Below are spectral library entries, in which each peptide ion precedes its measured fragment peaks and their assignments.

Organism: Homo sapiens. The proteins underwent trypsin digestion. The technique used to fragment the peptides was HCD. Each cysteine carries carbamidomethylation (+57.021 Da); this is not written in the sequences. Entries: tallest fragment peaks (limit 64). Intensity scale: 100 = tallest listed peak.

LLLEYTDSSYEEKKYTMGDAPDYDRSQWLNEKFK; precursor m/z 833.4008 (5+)
129.102 25 y1-H2O+
136.076 30 imm. Y
147.113 6 y1+
199.180 100 a2+
206.431 4
215.139 38 internal-LE-CO
227.175 67 b2+
237.098 5
237.123 17 internal-YT-CO
240.134 11
243.134 43 internal-LE
247.108 10 internal-YT-H2O
265.118 30 internal-YT
293.113 6 internal-EY
294.181 20 y2+
340.259 6 b3+
356.218 6 internal-LLE
372.188 5 internal-NEK
406.196 9 internal-LEY
519.256 7 internal-NEKF
609.636 9
665.361 6 y5+
668.365 6 y10++
706.710 6
739.059 18
741.948 7
807.408 16 y12++
807.908 17 y12++ iso1
831.213 4
865.425 7
888.401 6
913.446 29 y14++
924.923 15
947.933 7
948.965 30 y15++
952.435 10
952.681 7
962.441 6
976.456 4
1006.476 7 y16++
1034.992 7 y17++
1035.494 12 y17++ iso1
1048.161 8
1071.583 14
1076.838 5 y26+++
1100.512 17 y18++
1105.856 6 y27+++
1139.194 7
1144.185 15 y28+++
1151.041 13 y19++
1172.870 7
1177.872 17 y29+++
1227.223 6
1232.237 7 y30+++
1232.562 19 y20++
1233.234 17
1275.251 7 y31+++
1276.238 6
1293.585 4
1297.114 11
1361.162 7
1490.705 7
1674.551 5
1929.651 6
Probability correct: 99%